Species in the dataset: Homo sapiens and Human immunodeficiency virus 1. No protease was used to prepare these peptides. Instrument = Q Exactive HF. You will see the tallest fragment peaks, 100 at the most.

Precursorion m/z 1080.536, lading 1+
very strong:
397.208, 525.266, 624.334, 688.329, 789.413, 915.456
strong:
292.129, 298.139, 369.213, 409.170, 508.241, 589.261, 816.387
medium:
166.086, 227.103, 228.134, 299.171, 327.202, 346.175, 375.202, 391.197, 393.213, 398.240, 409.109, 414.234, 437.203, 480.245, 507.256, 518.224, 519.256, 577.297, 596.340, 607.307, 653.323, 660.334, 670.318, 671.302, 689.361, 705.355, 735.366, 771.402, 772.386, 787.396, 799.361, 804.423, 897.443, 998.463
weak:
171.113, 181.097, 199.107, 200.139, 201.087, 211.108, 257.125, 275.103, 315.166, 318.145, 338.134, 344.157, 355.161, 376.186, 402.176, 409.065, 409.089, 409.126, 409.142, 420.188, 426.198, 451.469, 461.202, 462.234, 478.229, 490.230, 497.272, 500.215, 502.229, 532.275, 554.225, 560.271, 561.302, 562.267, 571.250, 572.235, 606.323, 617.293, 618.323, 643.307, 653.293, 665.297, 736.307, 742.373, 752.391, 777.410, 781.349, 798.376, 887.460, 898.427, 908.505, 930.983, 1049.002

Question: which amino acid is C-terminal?
The residue is phenylalanine (F).

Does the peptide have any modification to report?
Nope.

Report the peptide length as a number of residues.
Number of residues: 9.

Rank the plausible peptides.
YQPEAVQVF
Probability correct: 99%
Not ruled out: none found

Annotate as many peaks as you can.
166.086 (y(1)); 171.113 (AV internal); 199.107 (PE-28 internal); 200.139 (VQ-28 internal); 201.087 (EA internal); 227.103 (PE internal); 228.134 (VQ internal); 292.129 (b(2)); 298.139 (PEA internal); 299.171 (AVQ internal); 327.202 (VQV internal); 355.161 (QPE internal); 375.202 (y(3)-18); 393.213 (y(3)); 397.208 (PEAV internal); 398.240 (AVQV internal); 426.198 (QPEA internal); 490.230 (a(4)); 500.215 (b(4)-18); 518.224 (b(4)); 525.266 (PEAVQ internal); 571.250 (b(5)-18); 572.235 (b(5)-17); 589.261 (b(5)); 624.334 (PEAVQV internal); 660.334 (a(6)); 670.318 (b(6)-18); 671.302 (b(6)-17); 688.329 (b(6)); 771.402 (y(7)-18); 772.386 (y(7)-17); 789.413 (y(7)); 798.376 (b(7)-18); 799.361 (b(7)-17); 816.387 (b(7)); 887.460 (a(8)); 897.443 (b(8)-18); 898.427 (b(8)-17); 915.456 (b(8))

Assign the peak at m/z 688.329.
The peak at m/z 688.329 comes from b(6), that is, the first 6 residues (YQPEAV), charge 1+.